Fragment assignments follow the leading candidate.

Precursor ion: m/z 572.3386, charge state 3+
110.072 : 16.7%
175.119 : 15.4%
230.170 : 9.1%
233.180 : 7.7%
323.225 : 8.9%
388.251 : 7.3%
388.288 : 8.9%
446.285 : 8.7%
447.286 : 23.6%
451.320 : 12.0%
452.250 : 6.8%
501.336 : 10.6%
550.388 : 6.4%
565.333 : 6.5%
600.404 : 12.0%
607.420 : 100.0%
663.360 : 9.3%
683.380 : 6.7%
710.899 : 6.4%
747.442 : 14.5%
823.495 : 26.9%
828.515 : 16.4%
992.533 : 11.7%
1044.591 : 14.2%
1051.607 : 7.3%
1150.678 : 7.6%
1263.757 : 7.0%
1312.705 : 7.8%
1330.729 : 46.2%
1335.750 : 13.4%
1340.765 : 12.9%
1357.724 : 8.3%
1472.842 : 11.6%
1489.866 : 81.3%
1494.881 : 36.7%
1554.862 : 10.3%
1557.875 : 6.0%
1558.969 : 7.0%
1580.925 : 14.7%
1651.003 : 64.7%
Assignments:
m/z 175.119: y1
m/z 452.250: b1
m/z 501.336: b2-CH4SO
m/z 565.333: b2
m/z 600.404: b3-CH4SO
m/z 607.420: y2
m/z 823.495: y4
m/z 828.515: b5-CH4SO
m/z 1044.591: b7-CH4SO
m/z 1051.607: y6
m/z 1150.678: y7
m/z 1263.757: y8
Matches:
* [TMTpro]-M[Oxidation]LVLDTDK[TMTpro]R (99%)
Chemical formula: C62[13C]14H133N15[15N]4O22S; Error: -0.3 ppm; Protein's organism: Python bivittatus; Precursor neutral mass: 1713.994 Da; Order not shown by the fragments: L4-D5, T6-D7

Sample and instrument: Sample: Python bivittatus. Experimental condition: material: heart ventricle tissue; mixed: pooled feeding timepoints (TMT multiplex). Protein digestion was performed with trypsin. Mass spectrometer: Q Exactive HF-X. Note that fragments of known charge are reported as if singly charged.